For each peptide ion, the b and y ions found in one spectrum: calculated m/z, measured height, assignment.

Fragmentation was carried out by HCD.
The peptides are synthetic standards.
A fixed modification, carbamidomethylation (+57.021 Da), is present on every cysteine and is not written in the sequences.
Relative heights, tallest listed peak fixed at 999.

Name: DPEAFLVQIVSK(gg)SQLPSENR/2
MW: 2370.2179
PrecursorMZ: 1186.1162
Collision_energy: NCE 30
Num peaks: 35
175.119 50 y(1)
213.087 40 b(2)
289.162 90 y(2)
342.130 130 b(3)
413.167 260 b(4)
418.204 10 y(3)
505.237 40 y(4)
560.235 430 b(5)
602.289 999 y(5)
673.319 579 b(6)
715.373 190 y(6)
772.388 470 b(7)
800.426 10 y(13) 2+
843.432 100 y(7)
849.960 20 y(14) 2+
885.475 20 b(15) 2+
900.446 220 b(8)
906.502 20 y(15) 2+
930.464 370 y(8)
980.037 20 y(16) 2+
1013.530 250 b(9)
1015.555 20 y(17) 2+
1112.599 120 b(10)
1128.603 60 y(19) 2+
1172.602 130 y(9)
1199.631 20 b(11)
1259.634 380 y(10)
1358.702 320 y(11)
1441.769 20 b(12)
1471.786 190 y(12)
1599.845 270 y(13)
1698.913 150 y(14)
1769.943 30 b(15)
1811.997 30 y(15)
1959.066 20 y(16)

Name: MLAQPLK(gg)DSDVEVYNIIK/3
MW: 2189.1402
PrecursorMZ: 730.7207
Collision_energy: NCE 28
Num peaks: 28
147.113 60 y(1)
245.132 320 b(2)
260.197 120 y(2)
316.169 130 b(3)
373.281 20 y(3)
444.228 110 b(4)
487.324 50 y(4)
541.280 10 b(5)
650.387 120 y(5)
654.364 30 b(6)
656.832 10 b(11) 2+
749.456 130 y(6)
768.899 80 y(12) 2+
825.441 40 y(13) 2+
873.967 999 y(14) 2+
878.498 210 y(7)
937.997 30 y(15) 2+
965.983 20 b(16) 2+
973.515 100 y(16) 2+
977.567 60 y(8)
1030.057 30 y(17) 2+
1092.594 40 y(9)
1098.561 10 b(9)
1179.626 50 y(10)
1213.588 10 b(10)
1294.652 80 y(11)
1536.790 20 y(12)
1746.927 10 y(14)

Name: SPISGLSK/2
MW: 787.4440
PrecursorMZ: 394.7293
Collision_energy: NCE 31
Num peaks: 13
147.113 120 y(1)
185.092 260 b(2)
234.145 420 y(2)
298.176 60 b(3)
347.229 60 y(3)
351.213 400 y(7) 2+
385.208 10 b(4)
404.250 160 y(4)
442.230 20 b(5)
491.282 999 y(5)
555.314 10 b(6)
604.366 609 y(6)
701.419 80 y(7)

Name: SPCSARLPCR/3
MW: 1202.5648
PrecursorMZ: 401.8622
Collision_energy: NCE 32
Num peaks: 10
175.119 110 y(1)
185.092 30 b(2)
335.150 10 y(2)
345.123 20 b(3)
386.716 50 y(6) 2+
430.232 310 y(7) 2+
432.202 110 y(3)
510.247 999 y(8) 2+
545.286 60 y(4)
558.774 230 y(9) 2+

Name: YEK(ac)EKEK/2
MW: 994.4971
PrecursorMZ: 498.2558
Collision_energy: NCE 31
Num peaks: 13
147.113 270 y(1)
276.155 90 y(2)
293.113 280 b(2)
352.203 160 y(5) 2+
404.250 160 y(3)
416.724 150 y(6) 2+
425.203 20 b(6) 2+
463.219 140 b(3)
533.293 170 y(4)
592.261 70 b(4)
703.398 999 y(5)
832.441 500 y(6)
849.399 160 b(6)

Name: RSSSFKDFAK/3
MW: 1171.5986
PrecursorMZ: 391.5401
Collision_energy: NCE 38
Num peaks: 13
147.113 799 y(1)
183.113 80 y(3) 2+
218.150 500 y(2)
331.172 230 b(3)
365.218 250 y(3)
404.701 370 b(7) 2+
418.204 999 b(4)
478.235 90 b(8) 2+
480.245 320 y(4)
565.273 539 b(5)
608.340 120 y(5)
693.368 90 b(6)
808.395 190 b(7)

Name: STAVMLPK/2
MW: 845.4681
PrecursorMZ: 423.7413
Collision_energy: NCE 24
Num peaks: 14
147.113 40 y(1)
189.087 310 b(2)
244.166 380 y(2)
260.124 50 b(3)
294.183 10 y(5) 2+
329.701 10 y(6) 2+
357.250 80 y(3)
359.193 40 b(4)
380.225 50 y(7) 2+
488.290 220 y(4)
490.233 10 b(5)
587.359 310 y(5)
658.396 999 y(6)
759.443 40 y(7)

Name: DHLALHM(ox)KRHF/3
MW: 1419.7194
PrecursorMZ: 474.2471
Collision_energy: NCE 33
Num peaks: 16
166.086 260 y(1)
253.093 999 b(2)
303.145 110 y(2)
344.182 120 b(6) 2+
366.177 180 b(3)
367.692 50 y(5) 2+
437.214 190 b(4)
459.246 80 y(3)
492.763 80 y(7) 2+
528.282 260 y(8) 2+
550.298 120 b(5)
584.824 460 y(9) 2+
587.341 190 y(4)
628.327 30 b(10) 2+
734.377 110 y(5)
871.436 40 y(6)

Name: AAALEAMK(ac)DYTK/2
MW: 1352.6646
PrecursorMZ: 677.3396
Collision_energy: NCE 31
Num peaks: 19
143.081 470 b(2)
147.113 80 y(1)
214.119 969 b(3)
248.160 110 y(2)
327.203 120 b(4)
411.224 250 y(3)
414.202 70 y(6) 2+
449.721 20 y(7) 2+
456.245 80 b(5)
526.251 270 y(4)
527.282 60 b(6)
570.784 30 y(9) 2+
658.323 10 b(7)
696.356 370 y(5)
827.397 500 y(6)
898.434 999 y(7)
1027.476 959 y(8)
1140.561 250 y(9)
1211.598 140 y(10)

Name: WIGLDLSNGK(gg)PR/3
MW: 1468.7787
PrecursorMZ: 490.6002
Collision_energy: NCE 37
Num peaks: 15
175.119 500 y(1)
257.658 20 y(3) 2+
272.172 999 y(2)
357.192 30 b(3)
386.707 10 y(6) 2+
514.310 90 y(3)
557.304 10 y(9) 2+
571.331 360 y(4)
585.303 50 b(5)
642.357 20 y(11) 2+
685.374 310 y(5)
772.406 350 y(6)
885.490 80 y(7)
1000.517 80 y(8)
1170.623 10 y(10)

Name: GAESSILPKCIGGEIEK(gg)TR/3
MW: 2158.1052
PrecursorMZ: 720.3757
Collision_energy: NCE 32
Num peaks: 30
129.066 240 b(2)
175.119 120 y(1)
258.108 140 b(3)
276.167 70 y(2)
345.140 70 b(4)
380.719 50 y(5) 2+
432.173 30 b(5)
518.305 220 y(3)
545.257 60 b(6)
638.819 130 y(10) 2+
647.347 460 y(4)
658.341 60 b(7)
702.867 160 y(11) 2+
751.393 999 y(12) 2+
760.431 290 y(5)
807.935 370 y(13) 2+
864.477 80 y(14) 2+
883.488 50 b(9)
889.474 90 y(6)
907.993 100 y(15) 2+
946.495 270 y(7)
951.509 210 y(16) 2+
1003.517 709 y(8)
1016.031 50 y(17) 2+
1043.519 70 b(10)
1116.601 210 y(9)
1156.603 30 b(11)
1276.631 410 y(10)
1404.726 50 y(11)
1501.779 210 y(12)

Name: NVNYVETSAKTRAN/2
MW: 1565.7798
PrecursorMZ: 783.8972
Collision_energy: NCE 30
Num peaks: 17
214.119 689 b(2)
328.162 659 b(3)
461.247 210 y(4)
491.225 629 b(4)
538.788 130 y(10) 2+
589.342 140 y(5)
590.293 110 b(5)
620.320 150 y(11) 2+
660.379 220 y(6)
677.341 799 y(12) 2+
726.876 210 y(13) 2+
747.411 330 y(7)
848.458 609 y(8)
977.501 999 y(9)
1076.569 829 y(10)
1239.633 380 y(11)
1353.676 340 y(12)

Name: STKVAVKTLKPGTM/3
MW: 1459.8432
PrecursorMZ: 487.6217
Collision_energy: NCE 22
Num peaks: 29
150.058 290 y(1)
189.087 260 b(2)
251.106 60 y(2)
293.682 10 b(6) 2+
317.182 50 b(3)
323.683 20 y(6) 2+
357.729 210 b(7) 2+
374.207 440 y(7) 2+
405.180 260 y(4)
408.253 250 b(8) 2+
416.250 90 b(4)
438.255 300 y(8) 2+
464.795 70 b(9) 2+
487.287 759 b(5)
487.789 999 y(9) 2+
523.307 120 y(10) 2+
528.842 120 b(10) 2+
533.275 240 y(5)
572.842 260 y(11) 2+
586.356 519 b(6)
605.880 50 b(12) 2+
636.889 559 y(12) 2+
646.359 280 y(6)
656.403 210 b(13) 2+
687.413 60 y(13) 2+
714.451 230 b(7)
747.407 490 y(7)
875.502 30 y(8)
928.583 20 b(9)